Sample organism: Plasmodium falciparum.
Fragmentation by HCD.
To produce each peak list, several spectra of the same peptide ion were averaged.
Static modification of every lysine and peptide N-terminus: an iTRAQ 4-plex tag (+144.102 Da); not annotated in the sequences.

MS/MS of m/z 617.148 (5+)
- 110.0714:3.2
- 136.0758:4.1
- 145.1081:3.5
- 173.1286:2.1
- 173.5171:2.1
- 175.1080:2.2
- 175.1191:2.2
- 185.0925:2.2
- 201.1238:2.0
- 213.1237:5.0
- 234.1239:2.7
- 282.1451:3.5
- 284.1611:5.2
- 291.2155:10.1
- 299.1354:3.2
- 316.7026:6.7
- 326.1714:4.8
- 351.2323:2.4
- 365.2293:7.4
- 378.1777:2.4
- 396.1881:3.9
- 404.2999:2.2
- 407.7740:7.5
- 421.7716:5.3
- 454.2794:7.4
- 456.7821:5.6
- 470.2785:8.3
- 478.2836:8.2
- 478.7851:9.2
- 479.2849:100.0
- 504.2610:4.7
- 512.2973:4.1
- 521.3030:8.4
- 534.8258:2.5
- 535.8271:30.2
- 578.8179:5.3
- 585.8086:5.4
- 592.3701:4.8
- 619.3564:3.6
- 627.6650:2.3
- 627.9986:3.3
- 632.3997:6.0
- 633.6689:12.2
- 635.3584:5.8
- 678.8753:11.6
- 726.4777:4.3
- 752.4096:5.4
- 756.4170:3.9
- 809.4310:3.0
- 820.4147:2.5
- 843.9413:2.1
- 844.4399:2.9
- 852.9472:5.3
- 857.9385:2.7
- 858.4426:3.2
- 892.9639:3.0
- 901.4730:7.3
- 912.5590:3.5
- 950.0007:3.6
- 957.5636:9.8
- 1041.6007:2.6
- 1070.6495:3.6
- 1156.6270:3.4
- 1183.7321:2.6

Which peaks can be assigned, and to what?
291.2155  y1
454.2794  y2
726.4777  y3
912.5590  y4
456.7821  y4²⁺
1041.6007  y5
521.3030  y5²⁺
1156.6270  y6
578.8179  y6²⁺
635.3584  y7²⁺
678.8753  y8²⁺
752.4096  y9²⁺
809.4310  y10²⁺
852.9472  y11²⁺
901.4730  y12²⁺
950.0007  y13²⁺
633.6689  y13³⁺
632.3997  b3
316.7026  b3²⁺
365.2293  b4²⁺
421.7716  b5²⁺
957.5636  b6
479.2849  b6²⁺
1070.6495  b7
535.8271  b7²⁺
1183.7321  b8
592.3701  b8²⁺
512.2973  y5-H2O²⁺
843.9413  y11-H2O²⁺
844.4399  y11-NH3²⁺
892.9639  y12-NH3²⁺
470.2785  b6-H2O²⁺
173.1286  int. SL-CO
185.0925  int. PS
201.1238  int. SL
282.1451  int. PPS
299.1354  int. PSN
326.1714  int. PLD
396.1881  int. PPSN
136.0758  imm(Y)
145.1081  whole tag

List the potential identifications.
* KTNPLDLLPPSNFSLDEWKYK (0.99)

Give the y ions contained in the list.
y1, y2, y3, y4, y5, y6, y7, y8, y9, y10, y11, y12 and y13.

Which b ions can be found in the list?
b3, b4, b5, b6, b7 and b8.

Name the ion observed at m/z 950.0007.
Assignment for m/z 950.0007: y13²⁺, i.e. the last 13 residues (PPSNFSLDEWKYK), charge 2+.